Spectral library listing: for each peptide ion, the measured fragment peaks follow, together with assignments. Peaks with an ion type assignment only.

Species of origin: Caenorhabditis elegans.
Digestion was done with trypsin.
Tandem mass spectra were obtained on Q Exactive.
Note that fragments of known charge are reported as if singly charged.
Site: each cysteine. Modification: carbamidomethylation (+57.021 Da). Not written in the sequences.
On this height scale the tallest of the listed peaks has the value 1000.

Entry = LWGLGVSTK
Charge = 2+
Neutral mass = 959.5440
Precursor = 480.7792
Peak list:
	147.11 91 <y_1>
	159.09 120 <W immonium>
	248.16 117 <y_2>
	272.18 363 <a_2>
	300.17 83 <b_2>
	335.19 147 <y_3>
	357.19 44 <b_3>
	491.28 76 <y_5>
	661.39 1000 <y_7>
	847.47 51 <y_8>
Estimated confidence: 0.99

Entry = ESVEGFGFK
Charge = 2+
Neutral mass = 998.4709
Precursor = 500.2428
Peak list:
	147.11 475 <y_1>
	189.09 178 <a_2>
	199.07 239 <b_2-H2O>
	217.08 90 <b_2>
	262.12 98 <GFG internal>
	294.18 234 <y_2>
	298.14 122 <b_3-H2O>
	351.20 441 <y_3>
	498.27 88 <y_4>
	555.29 1000 <y_5>
	666.32 484 <y_6-H2O>
	684.33 820 <y_6>
	783.40 221 <y_7>
	870.44 34 <y_8>
Estimated confidence: 0.99

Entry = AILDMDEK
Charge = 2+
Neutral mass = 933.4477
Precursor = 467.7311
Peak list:
	147.11 91 <y_1>
	157.13 1000 <a_2>
	185.13 155 <b_2>
	247.07 70 <DM internal>
	258.14 152 <y_2-H2O>
	276.16 286 <y_2>
	522.22 109 <y_4>
	637.25 344 <y_5>
	750.33 844 <y_6>
Estimated confidence: 0.99

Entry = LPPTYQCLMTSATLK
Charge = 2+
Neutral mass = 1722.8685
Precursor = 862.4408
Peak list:
	147.11 19 <y_1>
	183.15 245 <a_2>
	211.14 120 <b_2>
	361.25 21 <y_3>
	751.40 23 <y_7>
	757.37 42 <y_13++>
	1024.52 31 <y_9>
	1152.58 38 <y_10>
	1513.73 549 <y_13>
	1610.79 1000 <y_14>
Estimated confidence: 0.99